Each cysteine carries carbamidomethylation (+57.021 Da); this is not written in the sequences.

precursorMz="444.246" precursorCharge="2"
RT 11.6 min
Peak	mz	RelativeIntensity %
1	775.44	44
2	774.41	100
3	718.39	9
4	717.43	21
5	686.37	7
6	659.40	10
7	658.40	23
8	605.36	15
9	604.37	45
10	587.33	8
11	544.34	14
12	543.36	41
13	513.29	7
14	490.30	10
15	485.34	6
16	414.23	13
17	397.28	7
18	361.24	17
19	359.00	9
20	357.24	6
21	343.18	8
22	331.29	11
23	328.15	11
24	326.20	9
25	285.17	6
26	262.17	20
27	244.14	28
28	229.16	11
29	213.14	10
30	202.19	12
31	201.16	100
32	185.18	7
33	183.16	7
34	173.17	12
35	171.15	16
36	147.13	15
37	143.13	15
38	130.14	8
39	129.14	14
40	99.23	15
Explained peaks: 147.13 [y1], 262.17 [y2], 361.24 [y3], 490.30 [y4], 604.37 [y5], 717.43 [y6], 774.41 [y7], 171.15 [b2], 129.14 [y1-18], 244.14 [y2-18], 343.18 [y3-18], 587.33 [y5-17], 143.13 [a2], 605.36 [y5 isotope], 718.39 [y6 isotope], 775.44 [y7 isotope]
Candidates, best first:
1. LGINEVDK - very high
Mods: none
Elemental formula: C38H66N10O14
Monoisotopic mass: 886.4760 Da
Cleavages seen: 7 of 7
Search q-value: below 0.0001
From protein: Ferritin Dps family protein (Nmar_0573, A9A256)
Organism: Nitrosopumilus maritimus

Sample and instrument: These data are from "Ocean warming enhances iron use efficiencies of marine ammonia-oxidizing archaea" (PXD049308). The biological material was derived from Nitrosopumilus maritimus SCM1. Sample conditions: strain: SCM1; material: whole cells; medium: trace metal clean medium with 1 mM ammonia. The protease here was trypsin. Data were collected on Orbitrap Fusion. Fragment masses are of low resolution, good to about 0.5 m/z.